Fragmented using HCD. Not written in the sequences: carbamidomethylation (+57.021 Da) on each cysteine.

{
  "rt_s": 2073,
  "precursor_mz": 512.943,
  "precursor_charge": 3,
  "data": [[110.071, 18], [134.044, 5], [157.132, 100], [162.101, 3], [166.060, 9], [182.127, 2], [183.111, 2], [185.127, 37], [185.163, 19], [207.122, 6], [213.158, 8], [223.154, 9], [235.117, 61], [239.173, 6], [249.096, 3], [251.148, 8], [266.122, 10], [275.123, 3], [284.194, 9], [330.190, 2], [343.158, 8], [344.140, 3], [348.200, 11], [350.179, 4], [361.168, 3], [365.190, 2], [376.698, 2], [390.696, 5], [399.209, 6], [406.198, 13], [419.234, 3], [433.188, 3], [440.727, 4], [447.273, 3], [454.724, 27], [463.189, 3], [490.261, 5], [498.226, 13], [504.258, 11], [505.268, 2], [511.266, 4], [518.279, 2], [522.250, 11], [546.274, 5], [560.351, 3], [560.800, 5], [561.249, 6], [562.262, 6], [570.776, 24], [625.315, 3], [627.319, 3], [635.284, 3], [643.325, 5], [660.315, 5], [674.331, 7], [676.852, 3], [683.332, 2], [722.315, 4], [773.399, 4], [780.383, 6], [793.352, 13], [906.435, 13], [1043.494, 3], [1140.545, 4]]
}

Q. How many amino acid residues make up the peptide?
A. Length: 14 residues.

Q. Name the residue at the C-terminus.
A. Aspartate (D).

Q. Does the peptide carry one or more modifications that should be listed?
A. No, none.

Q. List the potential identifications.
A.
1) ALVLPHIASHHQVD (high)

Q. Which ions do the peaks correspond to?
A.
imm H 110.07
y1 134.04
a2 157.13
b2 185.13
internal-LV-CO 185.16
internal-PH-CO 207.12
internal-LV 213.16
internal-HI-CO 223.15
internal-PH 235.12
internal-HI 251.15
internal-HQ 266.12
internal-HH 275.12
b3 284.19
y3-H2O 343.16
y3-NH3 344.14
internal-LPH 348.20
y3 361.17
internal-HQV 365.19
internal-PHIA 419.23
internal-ASHH 433.19
y4 498.23
y9++ 522.25
y10-NH3++ 562.26
y10++ 570.78
y11++ 627.32
y5 635.28
internal-PHIASH 643.33
y12++ 676.85
y6 722.32
y7 793.35
y8 906.44
y9 1043.49
y10 1140.55

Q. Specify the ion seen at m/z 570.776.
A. The peak at m/z 570.776 is assigned to y10++, which represents the last 10 residues (PHIASHHQVD), charge 2+.

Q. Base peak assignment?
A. m/z 157.132 is due to a2, that is, the first 2 residues (AL), charge 1+, minus CO.

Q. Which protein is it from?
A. Retrotransposon-derived protein PEG10 (PEG10, Q86TG7), residues 256 to 269.